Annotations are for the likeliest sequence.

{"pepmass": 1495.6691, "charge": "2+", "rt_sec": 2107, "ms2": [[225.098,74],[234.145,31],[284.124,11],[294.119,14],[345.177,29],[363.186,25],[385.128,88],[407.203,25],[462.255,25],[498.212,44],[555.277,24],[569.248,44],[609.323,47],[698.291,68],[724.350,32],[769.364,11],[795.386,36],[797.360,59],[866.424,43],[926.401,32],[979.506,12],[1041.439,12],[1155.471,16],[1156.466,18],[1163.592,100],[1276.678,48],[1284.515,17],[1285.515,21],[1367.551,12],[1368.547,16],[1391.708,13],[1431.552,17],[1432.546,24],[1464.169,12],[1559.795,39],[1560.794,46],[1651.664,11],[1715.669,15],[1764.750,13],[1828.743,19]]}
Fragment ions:
* 234.145 = y2 +SK
* 363.186 = y3 +E
* 462.255 = y4 +V
* 609.323 = y5 +F
* 724.350 = y6 +D
* 795.386 = y7 +A
* 866.424 = y8 +A
* 979.506 = y9 +L
* 1163.592 = y11 +PS
* 1276.678 = y12 +L
* 1391.708 = y13 +D
* 1559.795 = y15 +PA
* 225.098 = b2 +SH
* 385.128 = b3 +C(cam)
* 498.212 = b4 +I
* 569.248 = b5 +A
* 698.291 = b6 +E
* 797.360 = b7 +V
* 926.401 = b8 +E
* 1155.471 = b10 +ND
* 1284.515 = b11 +E
* 1431.552 = b12 +M(ox)
* 345.177 = y3-H2O
* 1367.551 = b12-CH4SO
* 769.364 = a7
* 284.124 = int. PAD
* 555.277 = int. PSLAAD
* 1156.466 = b10 13C
* 1285.515 = b11 13C
* 1368.547 = b12-CH4SO 13C
* 1432.546 = b12 13C
* 1560.794 = y15 13C
Best hit: SHC(cam)IAEVENDEM(ox)PADLPSLAADFVESK
Reliability: 99%
PTMs: carbamidomethylation on C3 and oxidation on M12; Mass error: -2.8 ppm; Share of listed intensity explained: 90%; Backbone bonds with an ion: 21 of 26; Taxon: Homo sapiens; Precursor neutral mass: 2989.324 Da

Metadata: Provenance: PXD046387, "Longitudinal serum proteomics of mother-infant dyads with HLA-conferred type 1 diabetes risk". The sample is from Homo sapiens. Sample conditions: material: cord blood serum; clinical group: HLA-conferred type 1 diabetes risk; time: birth. The peptides come from proteins digested with trypsin. The measurements used Q Exactive HF as the mass spectrometer and HCD for fragmentation.